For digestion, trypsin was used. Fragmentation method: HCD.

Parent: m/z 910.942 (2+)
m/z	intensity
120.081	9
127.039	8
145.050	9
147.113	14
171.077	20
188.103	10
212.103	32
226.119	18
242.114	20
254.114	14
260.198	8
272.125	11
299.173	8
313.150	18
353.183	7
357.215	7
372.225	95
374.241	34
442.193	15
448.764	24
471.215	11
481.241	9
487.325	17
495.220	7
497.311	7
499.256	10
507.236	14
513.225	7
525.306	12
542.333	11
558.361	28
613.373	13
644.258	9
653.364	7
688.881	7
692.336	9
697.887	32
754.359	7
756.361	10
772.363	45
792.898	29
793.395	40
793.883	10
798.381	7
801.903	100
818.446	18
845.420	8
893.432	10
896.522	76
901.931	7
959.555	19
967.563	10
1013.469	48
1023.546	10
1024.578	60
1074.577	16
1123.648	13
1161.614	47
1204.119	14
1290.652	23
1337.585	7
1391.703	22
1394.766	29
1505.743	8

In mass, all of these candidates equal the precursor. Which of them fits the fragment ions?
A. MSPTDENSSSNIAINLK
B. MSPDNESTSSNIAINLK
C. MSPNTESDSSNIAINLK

MSPNTESDSSNIAINLK (C).

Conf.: 0.99
Matched peaks:
147.113: y(1)
260.198: y(2)
374.241: y(3)
487.325: y(4)
558.361: y(5)
959.555: y(9)
1074.577: y(10)
1161.614: y(11)
1290.652: y(12)
1391.703: y(13)
1505.743: y(14)
801.903: y(15)²⁺
845.420: y(16)²⁺
357.215: y(3)-NH3
792.898: y(15)-H2O²⁺
793.395: y(15)-NH3²⁺
901.931: precursor-H2O²⁺
299.173: internal NIA
313.150: internal PNT
442.193: internal PNTE